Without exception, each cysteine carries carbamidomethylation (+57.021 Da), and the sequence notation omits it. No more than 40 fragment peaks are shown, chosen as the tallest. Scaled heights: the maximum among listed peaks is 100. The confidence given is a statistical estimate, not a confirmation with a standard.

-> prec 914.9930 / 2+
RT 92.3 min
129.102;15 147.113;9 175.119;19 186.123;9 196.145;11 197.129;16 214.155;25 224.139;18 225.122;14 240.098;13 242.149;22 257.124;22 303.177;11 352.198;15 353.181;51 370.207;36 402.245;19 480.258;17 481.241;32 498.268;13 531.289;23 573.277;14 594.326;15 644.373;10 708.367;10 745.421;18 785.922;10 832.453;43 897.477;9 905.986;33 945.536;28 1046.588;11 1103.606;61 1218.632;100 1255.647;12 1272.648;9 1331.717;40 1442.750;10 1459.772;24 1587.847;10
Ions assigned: 175.119 (y1); 303.177 (y2); 402.245 (y3); 531.289 (y4); 644.373 (y5); 745.421 (y6); 832.453 (y7); 945.536 (y8); 1046.588 (y9); 1103.606 (y10); 1218.632 (y11); 1331.717 (y12); 1459.772 (y13); 1587.847 (y14); 242.149 (b2); 370.207 (b3); 498.268 (b4); 1442.750 (y13-NH3); 224.139 (b2-H2O); 225.122 (b2-NH3); 352.198 (b3-H2O); 353.181 (b3-NH3); 480.258 (b4-H2O); 481.241 (b4-NH3); 594.326 (b5-NH3); 708.367 (b6-H2O); 214.155 (a2); 905.986 (parent-H2O++); 257.124 (internal QQ)
Likeliest peptide: QLQQIDGTLSTIEVQR 0.99
Chemical formula: C77H133N23O28
Theoretical neutral mass: 1827.9690 Da
Error: +1.3 ppm
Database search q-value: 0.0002
Neutral mass: 1827.971 Da
Order taken from the database: Q1-L2

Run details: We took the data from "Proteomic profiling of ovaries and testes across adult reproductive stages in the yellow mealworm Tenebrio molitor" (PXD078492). The biological material was derived from Tenebrio molitor. Recorded for this sample: material: ovary; time: 1 days post-eclosion. Proteins were cut into peptides with trypsin. Instrument: Q Exactive HF (fragmentation by HCD).